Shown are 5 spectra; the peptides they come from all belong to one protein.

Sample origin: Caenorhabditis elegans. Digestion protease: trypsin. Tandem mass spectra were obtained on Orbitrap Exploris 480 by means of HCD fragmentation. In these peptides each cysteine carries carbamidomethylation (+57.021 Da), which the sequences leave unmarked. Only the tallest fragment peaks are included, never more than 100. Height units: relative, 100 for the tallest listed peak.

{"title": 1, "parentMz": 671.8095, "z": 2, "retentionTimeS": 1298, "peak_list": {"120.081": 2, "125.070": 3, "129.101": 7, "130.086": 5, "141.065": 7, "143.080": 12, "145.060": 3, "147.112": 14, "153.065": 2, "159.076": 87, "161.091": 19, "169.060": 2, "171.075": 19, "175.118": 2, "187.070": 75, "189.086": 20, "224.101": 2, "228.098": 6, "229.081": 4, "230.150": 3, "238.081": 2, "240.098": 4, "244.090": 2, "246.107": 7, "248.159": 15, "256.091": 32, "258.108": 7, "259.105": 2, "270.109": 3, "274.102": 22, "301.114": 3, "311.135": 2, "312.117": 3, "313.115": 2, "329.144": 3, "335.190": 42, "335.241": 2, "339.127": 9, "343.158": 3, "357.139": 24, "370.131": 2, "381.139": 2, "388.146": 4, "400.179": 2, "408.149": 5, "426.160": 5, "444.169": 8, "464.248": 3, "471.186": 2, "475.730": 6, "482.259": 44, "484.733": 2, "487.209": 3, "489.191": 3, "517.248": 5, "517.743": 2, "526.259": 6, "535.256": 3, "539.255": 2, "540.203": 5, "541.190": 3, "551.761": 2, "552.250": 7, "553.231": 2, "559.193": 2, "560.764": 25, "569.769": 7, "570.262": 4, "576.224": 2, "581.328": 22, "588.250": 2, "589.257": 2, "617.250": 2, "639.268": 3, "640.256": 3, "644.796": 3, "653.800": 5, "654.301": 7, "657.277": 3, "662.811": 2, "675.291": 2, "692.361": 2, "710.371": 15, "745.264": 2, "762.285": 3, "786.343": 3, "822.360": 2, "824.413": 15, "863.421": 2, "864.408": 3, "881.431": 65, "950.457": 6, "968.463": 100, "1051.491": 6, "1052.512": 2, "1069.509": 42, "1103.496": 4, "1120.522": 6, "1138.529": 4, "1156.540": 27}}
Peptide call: DASTSGNEVFSTK (firm, 99%)
Labelled peaks: 120.081 (imm(F)), 129.101 (y1-18), 130.086 (y1-17), 145.060 (int(SG)), 147.112 (y1), 159.076 (a2), 161.091 (int(ST-28)), 169.060 (b2-18), 171.075 (int(ST-18)), 187.070 (b2), 189.086 (int(ST)), 230.150 (y2-18), 244.090 (int(NE)), 246.107 (a3), 248.159 (y2), 256.091 (b3-18), 274.102 (b3), 301.114 (int(GNE)), 335.190 (y3), 343.158 (int(NEV)), 357.139 (b4-18), 388.146 (int(SGNE)), 400.179 (int(GNEV)), 444.169 (b5-18), 464.248 (y4-18), 475.730 (y9-18^2), 482.259 (y4), 484.733 (y9^2), 526.259 (y10-18^2), 535.256 (y10^2), 569.769 (y11-18^2), 570.262 (y11-17^2), 581.328 (y5), 692.361 (y6-18), 710.371 (y6), 745.264 (b8-17), 762.285 (b8), 824.413 (y7), 863.421 (y8-18), 864.408 (y8-17), 881.431 (y8), 950.457 (y9-18), 968.463 (y9), 1051.491 (y10-18), 1069.509 (y10), 1138.529 (y11-18), 1156.540 (y11)

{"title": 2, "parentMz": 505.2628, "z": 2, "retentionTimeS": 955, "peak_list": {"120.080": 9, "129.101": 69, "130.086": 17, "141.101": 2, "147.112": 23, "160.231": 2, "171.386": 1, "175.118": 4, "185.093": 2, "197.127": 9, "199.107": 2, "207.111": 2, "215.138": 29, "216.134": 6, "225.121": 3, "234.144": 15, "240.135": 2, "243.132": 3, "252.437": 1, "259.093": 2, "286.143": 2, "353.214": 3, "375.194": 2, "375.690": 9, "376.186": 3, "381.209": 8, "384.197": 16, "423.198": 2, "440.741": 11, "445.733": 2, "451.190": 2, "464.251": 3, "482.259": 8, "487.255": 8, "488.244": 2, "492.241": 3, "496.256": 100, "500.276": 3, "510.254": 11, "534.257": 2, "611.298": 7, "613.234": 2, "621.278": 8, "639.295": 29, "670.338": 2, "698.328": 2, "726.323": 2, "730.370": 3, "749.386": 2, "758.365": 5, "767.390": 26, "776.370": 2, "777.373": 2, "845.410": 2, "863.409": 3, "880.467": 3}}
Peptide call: ELKEEFSK (firm, 99%)
Labelled peaks: 120.080 (imm(F)), 129.101 (y1-18), 130.086 (y1-17), 147.112 (y1), 215.138 (a2), 216.134 (y2-18), 225.121 (b2-18), 234.144 (y2), 243.132 (b2), 259.093 (int(EE)), 353.214 (b3-18), 375.194 (y6-18^2), 375.690 (y6-17^2), 381.209 (y3), 384.197 (y6^2), 423.198 (b7-18^2), 440.741 (y7^2), 482.259 (b4-18), 492.241 (y4-18), 496.256 (precursor-18^2), 510.254 (y4), 611.298 (b5-18), 621.278 (y5-18), 639.295 (y5), 749.386 (y6-18), 758.365 (b6-18), 767.390 (y6), 776.370 (b6), 863.409 (b7), 880.467 (y7)

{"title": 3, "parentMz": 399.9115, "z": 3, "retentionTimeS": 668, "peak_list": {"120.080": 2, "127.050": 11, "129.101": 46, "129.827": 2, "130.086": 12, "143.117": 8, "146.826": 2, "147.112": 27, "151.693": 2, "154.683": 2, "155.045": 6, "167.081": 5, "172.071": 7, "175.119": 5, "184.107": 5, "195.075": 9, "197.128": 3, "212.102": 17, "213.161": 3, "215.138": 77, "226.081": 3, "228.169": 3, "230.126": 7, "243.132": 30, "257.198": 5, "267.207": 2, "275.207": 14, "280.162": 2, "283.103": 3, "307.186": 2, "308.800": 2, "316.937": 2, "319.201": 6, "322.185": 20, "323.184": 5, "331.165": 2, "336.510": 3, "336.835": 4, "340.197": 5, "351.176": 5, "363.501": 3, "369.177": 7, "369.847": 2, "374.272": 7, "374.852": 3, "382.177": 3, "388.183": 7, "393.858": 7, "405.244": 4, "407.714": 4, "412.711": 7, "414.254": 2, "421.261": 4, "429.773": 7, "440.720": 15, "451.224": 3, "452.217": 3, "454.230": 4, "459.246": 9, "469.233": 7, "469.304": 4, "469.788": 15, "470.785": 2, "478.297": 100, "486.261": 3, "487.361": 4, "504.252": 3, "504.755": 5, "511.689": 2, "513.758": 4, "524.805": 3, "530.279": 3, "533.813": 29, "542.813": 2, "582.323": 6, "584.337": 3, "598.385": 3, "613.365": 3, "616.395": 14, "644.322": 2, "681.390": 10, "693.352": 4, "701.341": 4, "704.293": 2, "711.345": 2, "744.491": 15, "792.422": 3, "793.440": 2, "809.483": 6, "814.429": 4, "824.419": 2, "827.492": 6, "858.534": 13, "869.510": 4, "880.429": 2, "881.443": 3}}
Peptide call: IEPNKEIVKK (firm, 99%)
Labelled peaks: 129.101 (y1-18), 130.086 (y1-17), 147.112 (y1), 184.107 (int(PN-28)), 212.102 (int(PN)), 215.138 (a2), 228.169 (int(VK)), 243.132 (b2), 257.198 (y2-18), 275.207 (y2), 319.201 (y8^3), 340.197 (int(PNK)), 374.272 (y3), 421.261 (y7-17^2), 429.773 (y7^2), 454.230 (b4), 469.304 (y8-18^2), 469.788 (y8-17^2), 478.297 (y8^2), 487.361 (y4), 533.813 (y9-18^2), 542.813 (y9^2), 582.323 (b5), 598.385 (y5-18), 616.395 (y5), 681.390 (int(PNKEIV)), 693.352 (b6-18), 744.491 (y6), 858.534 (y7)

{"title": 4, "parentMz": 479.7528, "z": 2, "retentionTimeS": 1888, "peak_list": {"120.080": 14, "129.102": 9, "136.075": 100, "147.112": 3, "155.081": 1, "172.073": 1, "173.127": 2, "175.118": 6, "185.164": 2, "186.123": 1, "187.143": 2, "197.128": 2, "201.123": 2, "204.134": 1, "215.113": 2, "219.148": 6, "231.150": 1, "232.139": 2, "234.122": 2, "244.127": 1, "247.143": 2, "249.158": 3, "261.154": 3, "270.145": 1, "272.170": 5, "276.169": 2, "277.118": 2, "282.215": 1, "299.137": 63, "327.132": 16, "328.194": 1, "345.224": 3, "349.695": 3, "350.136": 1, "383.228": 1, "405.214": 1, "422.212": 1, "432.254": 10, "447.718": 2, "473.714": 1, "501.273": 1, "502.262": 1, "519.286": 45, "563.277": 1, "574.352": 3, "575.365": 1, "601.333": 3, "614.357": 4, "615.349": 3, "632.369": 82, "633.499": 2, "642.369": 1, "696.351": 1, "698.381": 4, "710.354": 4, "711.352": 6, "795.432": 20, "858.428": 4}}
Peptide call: YYLSSIGR (firm, 99%)
Labelled peaks: 136.075 (imm(Y)), 173.127 (int(LS-28)), 175.118 (y1), 201.123 (int(LS)), 215.113 (y2-17), 232.139 (y2), 299.137 (a2), 327.132 (b2), 328.194 (y3-17), 345.224 (y3), 432.254 (y4), 501.273 (y5-18), 502.262 (y5-17), 519.286 (y5), 614.357 (y6-18), 615.349 (y6-17), 632.369 (y6), 795.432 (y7)

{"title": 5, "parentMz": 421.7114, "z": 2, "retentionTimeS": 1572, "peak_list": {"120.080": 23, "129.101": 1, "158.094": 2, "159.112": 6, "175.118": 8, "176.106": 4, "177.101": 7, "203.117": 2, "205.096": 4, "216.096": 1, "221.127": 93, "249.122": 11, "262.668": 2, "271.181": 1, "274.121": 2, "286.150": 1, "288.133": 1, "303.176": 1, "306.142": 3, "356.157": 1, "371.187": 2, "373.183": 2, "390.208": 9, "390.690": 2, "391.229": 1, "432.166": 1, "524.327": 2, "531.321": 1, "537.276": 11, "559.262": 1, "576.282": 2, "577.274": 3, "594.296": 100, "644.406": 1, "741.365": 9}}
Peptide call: TFGFSQR (firm, 99%)
Labelled peaks: 120.080 (imm(F)), 158.094 (y1-17), 175.118 (y1), 177.101 (int(FG-28)), 205.096 (int(FG)), 216.096 (int(SQ)), 221.127 (a2), 249.122 (b2), 286.150 (y2-17), 288.133 (b3-18), 303.176 (y2), 306.142 (b3), 371.187 (y6^2), 373.183 (y3-17), 390.208 (y3), 537.276 (y4), 576.282 (y5-18), 577.274 (y5-17), 594.296 (y5), 741.365 (y6)

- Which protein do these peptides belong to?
  Activator of Hsp90 ATPase AHSA1-like N-terminal domain-containing protein (ahsa-1, Q93168).

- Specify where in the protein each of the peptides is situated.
  ELKEEFSK (156-163), DASTSGNEVFSTK (199-211), IEPNKEIVKK (269-278), YYLSSIGR (327-334), TFGFSQR (335-341).

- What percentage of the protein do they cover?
  They cover 13% of the protein, 46 of its 342 residues.